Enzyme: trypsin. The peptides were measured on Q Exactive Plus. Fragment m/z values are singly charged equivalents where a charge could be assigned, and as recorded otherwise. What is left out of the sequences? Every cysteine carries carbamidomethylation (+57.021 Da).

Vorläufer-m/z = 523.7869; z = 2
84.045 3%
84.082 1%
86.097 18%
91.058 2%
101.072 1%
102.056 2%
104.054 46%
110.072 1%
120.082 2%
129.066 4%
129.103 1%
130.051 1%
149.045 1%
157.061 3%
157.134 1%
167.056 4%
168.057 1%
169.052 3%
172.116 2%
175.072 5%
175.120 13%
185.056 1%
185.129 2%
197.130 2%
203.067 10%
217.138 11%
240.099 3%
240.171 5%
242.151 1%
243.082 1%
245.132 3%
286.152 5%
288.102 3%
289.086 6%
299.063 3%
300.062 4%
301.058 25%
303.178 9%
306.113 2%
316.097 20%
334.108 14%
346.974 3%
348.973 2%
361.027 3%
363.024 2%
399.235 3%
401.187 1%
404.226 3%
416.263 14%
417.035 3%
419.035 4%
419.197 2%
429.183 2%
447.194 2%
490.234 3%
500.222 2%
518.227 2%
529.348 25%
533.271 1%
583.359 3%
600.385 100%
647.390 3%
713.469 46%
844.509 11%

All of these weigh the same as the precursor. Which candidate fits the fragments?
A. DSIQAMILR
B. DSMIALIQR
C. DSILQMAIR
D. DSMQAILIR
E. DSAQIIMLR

Option: B; peptide: DSMIALIQR.

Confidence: 0.99
Peaks accounted for: 600.385 is y(5) | 104.054 is Imm-M | 713.469 is y(6) | 529.348 is y(4) | 316.097 is b(3)-H2O | 86.097 is Imm-L/I | 416.263 is y(3) | 334.108 is b(3) | 175.120 is y(1) | 217.138 is int MI-CO | 844.509 is y(7) | 203.067 is b(2) | 303.178 is y(2) | 286.152 is y(2)-NH3 | 175.072 is a(2) | 245.132 is int MI | 84.045 is Imm-Q-NH3 | 399.235 is y(3)-NH3 | 490.234 is a(5) | 583.359 is y(5)-NH3 | 306.113 is a(3) | 185.129 is int IA | 447.194 is b(4) | 518.227 is b(5) | 419.197 is a(4) | 429.183 is b(4)-H2O | 500.222 is b(5)-H2O | 157.134 is int IA-CO | 185.056 is b(2)-H2O | 101.072 is Imm-Q | 242.151 is int IQ